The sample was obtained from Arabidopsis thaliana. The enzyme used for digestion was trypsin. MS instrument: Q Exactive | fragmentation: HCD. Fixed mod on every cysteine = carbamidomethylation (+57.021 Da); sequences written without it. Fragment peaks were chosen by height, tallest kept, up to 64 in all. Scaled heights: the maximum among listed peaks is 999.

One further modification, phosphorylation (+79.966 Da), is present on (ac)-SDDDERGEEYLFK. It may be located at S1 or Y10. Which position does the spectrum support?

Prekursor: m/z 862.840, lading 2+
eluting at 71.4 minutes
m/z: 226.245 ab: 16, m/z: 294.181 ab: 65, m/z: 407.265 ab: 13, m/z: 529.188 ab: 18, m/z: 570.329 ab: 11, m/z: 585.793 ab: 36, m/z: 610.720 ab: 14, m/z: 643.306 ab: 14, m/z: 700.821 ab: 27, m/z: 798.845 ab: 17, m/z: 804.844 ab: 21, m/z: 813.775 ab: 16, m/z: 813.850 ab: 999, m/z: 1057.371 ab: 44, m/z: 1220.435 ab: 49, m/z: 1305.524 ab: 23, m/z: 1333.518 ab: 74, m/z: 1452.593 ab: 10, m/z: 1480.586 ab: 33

The modification is located at S1, i.e. (ac)-S(ph)DDDERGEEYLFK. The site that agrees with y9^2+ at 585.793, y10^2+ at 643.306 and y11^2+ at 700.821 is S1 and not Y10.

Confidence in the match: 0.99
Peak labels:
m/z 294.181: y2
m/z 407.265: y3
m/z 570.329: y4
m/z 585.793: y9^2+
m/z 643.306: y10^2+
m/z 700.821: y11^2+
m/z 1057.371: b9-98
m/z 529.188: b9-98^2+
m/z 1220.435: b10-98
m/z 610.720: b10-98^2+
m/z 1333.518: b11-98
m/z 1480.586: b12-98
m/z 813.850: precursor-98^2+